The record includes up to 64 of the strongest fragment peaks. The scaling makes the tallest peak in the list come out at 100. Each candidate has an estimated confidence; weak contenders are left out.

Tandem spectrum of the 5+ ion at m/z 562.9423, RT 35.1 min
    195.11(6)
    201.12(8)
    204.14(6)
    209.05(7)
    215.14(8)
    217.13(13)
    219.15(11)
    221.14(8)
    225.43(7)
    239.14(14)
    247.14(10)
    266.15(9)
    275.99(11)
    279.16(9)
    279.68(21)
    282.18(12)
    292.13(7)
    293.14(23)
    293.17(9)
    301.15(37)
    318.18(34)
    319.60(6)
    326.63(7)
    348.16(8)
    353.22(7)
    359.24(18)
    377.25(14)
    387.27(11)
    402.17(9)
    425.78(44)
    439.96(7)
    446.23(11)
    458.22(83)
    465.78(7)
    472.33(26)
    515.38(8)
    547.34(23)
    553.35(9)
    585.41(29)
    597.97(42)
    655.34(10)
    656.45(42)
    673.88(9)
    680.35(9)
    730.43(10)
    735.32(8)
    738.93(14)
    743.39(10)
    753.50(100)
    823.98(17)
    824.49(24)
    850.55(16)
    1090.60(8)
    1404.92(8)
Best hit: ALKGQIDKIAHSTLLGLSNPPAILLAR
Estimated confidence: fairly confident
Alternative assignments: nothing close
PTMs: none; Molecular formula: C127H220N36O35; Share of listed intensity explained: 40%; Bond coverage: 8 of 26; Measured neutral mass: 2809.675 Da
Identified fragments:
    195.11(6) (n/a)
    201.12(8) (n/a)
    204.14(6) (n/a)
    209.05(7) (n/a)
    215.14(8) (n/a)
    217.13(13) (n/a)
    219.15(11) (n/a)
    221.14(8) (n/a)
    225.43(7) (n/a)
    239.14(14) (n/a)
    247.14(10) (n/a)
    266.15(9) (PPA internal)
    275.99(11) (n/a)
    279.16(9) (n/a)
    279.68(21) (n/a)
    282.18(12) (PAI internal)
    292.13(7) (n/a)
    293.14(23) (n/a)
    293.17(9) (n/a)
    301.15(37) (n/a)
    318.18(34) (n/a)
    319.60(6) (n/a)
    326.63(7) (n/a)
    348.16(8) (n/a)
    353.22(7) (b4-NH3)
    359.24(18) (y3)
    377.25(14) (y7^2)
    387.27(11) (n/a)
    402.17(9) (n/a)
    425.78(44) (y8^2)
    439.96(7) (n/a)
    446.23(11) (n/a)
    458.22(83) (n/a)
    465.78(7) (n/a)
    472.33(26) (y4)
    515.38(8) (n/a)
    547.34(23) (n/a)
    553.35(9) (n/a)
    585.41(29) (y5)
    597.97(42) (n/a)
    655.34(10) (n/a)
    656.45(42) (y6)
    673.88(9) (n/a)
    680.35(9) (n/a)
    730.43(10) (n/a)
    735.32(8) (n/a)
    738.93(14) (b14^2)
    743.39(10) (n/a)
    753.50(100) (y7)
    823.98(17) (b16^2)
    824.49(24) (b16^2 iso1)
    850.55(16) (y8)
    1090.60(8) (n/a)
    1404.92(8) (n/a)

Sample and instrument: The sample was prepared from Nitrospira moscoviensis. Experimental condition: strain: M-1; genome: NZ_CP011801.1; material: cells; medium: NOB mineral salts medium with nitrite; setting: membrane bioreactor, steady state; extract: membrane protein fraction (DDM solubilised). Peptides were produced with trypsin as the protease. MS instrument: Q Exactive.